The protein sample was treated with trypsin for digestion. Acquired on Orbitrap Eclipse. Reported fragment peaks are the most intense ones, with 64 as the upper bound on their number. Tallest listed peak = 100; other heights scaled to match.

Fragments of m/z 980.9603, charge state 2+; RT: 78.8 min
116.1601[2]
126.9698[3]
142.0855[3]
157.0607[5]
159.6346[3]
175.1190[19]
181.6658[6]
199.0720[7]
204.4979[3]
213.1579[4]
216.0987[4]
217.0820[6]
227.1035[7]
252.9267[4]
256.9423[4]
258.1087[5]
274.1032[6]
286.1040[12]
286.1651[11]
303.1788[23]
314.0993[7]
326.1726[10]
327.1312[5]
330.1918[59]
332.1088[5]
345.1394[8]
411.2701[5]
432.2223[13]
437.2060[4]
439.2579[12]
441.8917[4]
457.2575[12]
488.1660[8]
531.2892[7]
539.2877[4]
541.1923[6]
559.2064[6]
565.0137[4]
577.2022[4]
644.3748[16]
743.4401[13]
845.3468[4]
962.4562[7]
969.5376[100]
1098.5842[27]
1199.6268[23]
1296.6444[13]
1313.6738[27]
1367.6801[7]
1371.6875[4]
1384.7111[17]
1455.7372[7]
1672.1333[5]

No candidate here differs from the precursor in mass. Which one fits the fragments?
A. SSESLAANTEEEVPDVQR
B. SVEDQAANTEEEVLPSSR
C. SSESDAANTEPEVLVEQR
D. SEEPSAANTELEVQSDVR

SSESDAANTEPEVLVEQR, candidate C. The number of matched b and y ions is 2 for A, 1 for B, 12 for C and 2 for D.

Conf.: very strong, 99%
Assignments: {"157.06": "b2-18", "175.12": "y1", "199.07": "int SE-18", "213.16": "int VL", "216.10": "int NT", "217.08": "int SE", "227.10": "int EP", "258.11": "int EQ", "274.10": "int SDA", "286.10": "b3-18", "303.18": "y2", "314.10": "int ESD-18", "326.17": "int PEV", "327.13": "int NTE-18", "332.11": "int ESD", "345.14": "int NTE", "432.22": "y3", "439.26": "int PEVL", "488.17": "b5-18", "531.29": "y4", "559.21": "b6-18", "644.37": "y5", "743.44": "y6", "969.54": "y8", "1098.58": "y9", "1199.63": "y10", "1296.64": "y11-17", "1313.67": "y11", "1367.68": "y12-17", "1384.71": "y12", "1455.74": "y13"}